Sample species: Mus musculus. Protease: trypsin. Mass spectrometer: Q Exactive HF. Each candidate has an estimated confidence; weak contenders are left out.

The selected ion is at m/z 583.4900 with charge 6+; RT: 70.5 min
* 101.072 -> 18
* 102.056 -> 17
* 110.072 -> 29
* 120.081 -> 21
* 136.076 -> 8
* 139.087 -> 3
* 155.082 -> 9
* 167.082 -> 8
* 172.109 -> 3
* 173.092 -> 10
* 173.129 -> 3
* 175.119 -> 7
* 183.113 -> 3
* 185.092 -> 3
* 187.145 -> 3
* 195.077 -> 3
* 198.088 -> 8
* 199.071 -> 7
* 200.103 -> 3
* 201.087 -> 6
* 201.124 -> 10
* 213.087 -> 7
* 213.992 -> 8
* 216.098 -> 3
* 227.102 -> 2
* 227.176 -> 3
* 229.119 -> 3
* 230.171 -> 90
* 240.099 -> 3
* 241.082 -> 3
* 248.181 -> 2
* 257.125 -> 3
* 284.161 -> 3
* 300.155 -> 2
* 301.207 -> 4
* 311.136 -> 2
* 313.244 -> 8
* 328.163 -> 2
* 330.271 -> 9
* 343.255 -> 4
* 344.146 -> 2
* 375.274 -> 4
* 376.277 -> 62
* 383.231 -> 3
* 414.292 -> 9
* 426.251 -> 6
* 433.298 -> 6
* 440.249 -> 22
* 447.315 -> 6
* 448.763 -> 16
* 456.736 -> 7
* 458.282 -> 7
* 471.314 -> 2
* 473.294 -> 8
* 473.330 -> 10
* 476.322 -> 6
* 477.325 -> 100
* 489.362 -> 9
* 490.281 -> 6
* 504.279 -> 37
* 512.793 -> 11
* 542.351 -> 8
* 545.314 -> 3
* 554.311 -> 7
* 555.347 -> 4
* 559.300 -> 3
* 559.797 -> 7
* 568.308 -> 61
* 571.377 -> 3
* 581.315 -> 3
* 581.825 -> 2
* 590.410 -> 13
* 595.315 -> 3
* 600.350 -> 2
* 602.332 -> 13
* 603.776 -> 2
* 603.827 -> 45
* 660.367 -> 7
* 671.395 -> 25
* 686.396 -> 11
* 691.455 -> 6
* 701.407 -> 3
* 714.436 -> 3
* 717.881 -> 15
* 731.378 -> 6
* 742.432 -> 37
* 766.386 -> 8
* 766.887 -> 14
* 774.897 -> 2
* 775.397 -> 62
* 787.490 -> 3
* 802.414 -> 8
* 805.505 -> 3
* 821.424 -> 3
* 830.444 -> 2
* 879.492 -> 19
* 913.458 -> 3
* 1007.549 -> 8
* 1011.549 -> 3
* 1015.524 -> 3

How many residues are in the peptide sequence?
Number of residues: 25.

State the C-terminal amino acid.
K (lysine).

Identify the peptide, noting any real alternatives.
{"[TMT6plex]-ALQEAHQQALDDLQAEEDK[TMT6plex]VNTLTK[TMT6plex]": "99%"}

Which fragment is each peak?
101.072 is Imm-Q, 102.056 is Imm-E, 110.072 is Imm-H, 172.109 is int. QA-CO, 173.092 is int. EA-CO, 198.088 is int. NT-H2O, 200.103 is int. QA, 201.087 is int. EA, 201.124 is int. LD-CO, 216.098 is int. NT, 229.119 is int. LD, 230.171 is intact tag, 257.125 is int. QQ, 300.155 is int. ALD, 301.207 is b1, 328.163 is int. QQA, 344.146 is int. LDD, 376.277 is y1, 414.292 is b2, 440.249 is b6++, 473.294 is int. DK[TMT6plex], 477.325 is y2, 504.279 is b7++, 542.351 is b3, 559.300 is b8-H2O++, 559.797 is b8-NH3++, 568.308 is b8++, 571.377 is int. K[TMT6plex]VN, 590.410 is y3, 595.315 is b9-NH3++, 602.332 is int. EDK[TMT6plex], 603.827 is b9++, 660.367 is b10++, 671.395 is b4, 691.455 is y4, 701.407 is int. EDK[TMT6plex]V, 714.436 is a5, 717.881 is b11++, 731.378 is int. EEDK[TMT6plex], 742.432 is b5, 766.386 is b12-H2O++, 766.887 is b12-NH3++, 775.397 is b12++, 787.490 is y5-H2O, 805.505 is y5, 879.492 is b6, 1007.549 is b7

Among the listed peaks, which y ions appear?
y1, y2, y3, y4 and y5.